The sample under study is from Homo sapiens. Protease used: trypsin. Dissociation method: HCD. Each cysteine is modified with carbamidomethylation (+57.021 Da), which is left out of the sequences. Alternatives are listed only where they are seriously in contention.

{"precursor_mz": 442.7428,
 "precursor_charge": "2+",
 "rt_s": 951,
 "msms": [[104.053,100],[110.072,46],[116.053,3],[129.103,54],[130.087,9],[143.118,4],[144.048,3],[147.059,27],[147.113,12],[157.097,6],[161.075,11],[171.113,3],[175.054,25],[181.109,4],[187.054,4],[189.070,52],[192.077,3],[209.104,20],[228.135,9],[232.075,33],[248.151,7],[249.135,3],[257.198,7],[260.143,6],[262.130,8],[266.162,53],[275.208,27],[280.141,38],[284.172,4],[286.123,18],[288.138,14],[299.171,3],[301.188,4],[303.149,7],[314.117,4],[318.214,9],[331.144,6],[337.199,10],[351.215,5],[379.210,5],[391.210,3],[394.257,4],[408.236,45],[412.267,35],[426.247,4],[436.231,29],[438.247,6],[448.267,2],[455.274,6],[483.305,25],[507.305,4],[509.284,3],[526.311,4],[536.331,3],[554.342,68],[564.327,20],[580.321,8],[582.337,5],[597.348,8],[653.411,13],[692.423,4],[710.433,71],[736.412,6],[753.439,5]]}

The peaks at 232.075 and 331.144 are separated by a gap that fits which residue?
The separation is 99.069, consistent with valine (V) at residue mass 99.068.

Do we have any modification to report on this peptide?
Yes. To report: carbamylation on the N-terminus.

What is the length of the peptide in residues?
Peptide length = 8 residues.

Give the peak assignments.
M immonium: 104.053
H immonium: 110.072
y1-H2O: 129.103
y1-NH3: 130.087
internal-VA-CO: 143.118
a1: 147.059
y1: 147.113
internal-GV: 157.097
internal-VA: 171.113
b1: 175.054
internal-AH-CO: 181.109
internal-AH: 209.104
internal-GVA: 228.135
b2: 232.075
y2-H2O: 257.198
internal-HK: 266.162
y2: 275.208
internal-AAH: 280.141
internal-GVAA: 299.171
a3: 303.149
b3: 331.144
internal-AHK: 337.199
internal-VAAH: 379.210
y3-H2O: 394.257
internal-AAHK: 408.236
y3: 412.267
y4: 483.305
y5: 554.342
y6: 653.411
y7: 710.433

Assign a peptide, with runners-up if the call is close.
  [Carbamyl]-MGVAAHKK, 0.99